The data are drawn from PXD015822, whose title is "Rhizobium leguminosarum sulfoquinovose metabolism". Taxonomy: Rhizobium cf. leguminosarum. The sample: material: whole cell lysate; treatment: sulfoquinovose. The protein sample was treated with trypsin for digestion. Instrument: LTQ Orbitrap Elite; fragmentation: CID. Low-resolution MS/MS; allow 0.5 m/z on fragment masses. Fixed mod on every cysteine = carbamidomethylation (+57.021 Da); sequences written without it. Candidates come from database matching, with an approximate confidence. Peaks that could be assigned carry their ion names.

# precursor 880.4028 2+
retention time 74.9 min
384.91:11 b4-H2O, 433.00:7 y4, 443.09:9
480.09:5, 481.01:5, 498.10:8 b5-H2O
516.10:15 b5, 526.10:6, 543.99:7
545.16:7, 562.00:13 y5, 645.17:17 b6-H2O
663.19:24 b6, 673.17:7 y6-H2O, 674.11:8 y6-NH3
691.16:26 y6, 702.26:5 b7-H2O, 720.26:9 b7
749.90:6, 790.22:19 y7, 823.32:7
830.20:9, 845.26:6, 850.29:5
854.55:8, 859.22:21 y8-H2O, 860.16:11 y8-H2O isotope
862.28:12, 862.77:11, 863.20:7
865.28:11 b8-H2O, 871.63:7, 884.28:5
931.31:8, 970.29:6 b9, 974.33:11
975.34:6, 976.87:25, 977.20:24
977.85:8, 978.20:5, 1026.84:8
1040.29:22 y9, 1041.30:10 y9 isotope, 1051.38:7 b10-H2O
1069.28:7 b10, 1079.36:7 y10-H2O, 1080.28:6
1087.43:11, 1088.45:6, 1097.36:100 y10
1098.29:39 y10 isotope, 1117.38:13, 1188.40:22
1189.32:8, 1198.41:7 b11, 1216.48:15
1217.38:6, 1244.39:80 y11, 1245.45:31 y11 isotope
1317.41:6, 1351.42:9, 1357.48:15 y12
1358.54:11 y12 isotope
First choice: SDSLLFGYSVEENDGK (0.99)
Intensity explained: 63%
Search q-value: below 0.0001
Precursor neutral mass: 1758.791 Da
Residues whose order the peaks leave open: S1-L4, Y8-S9, N13-K16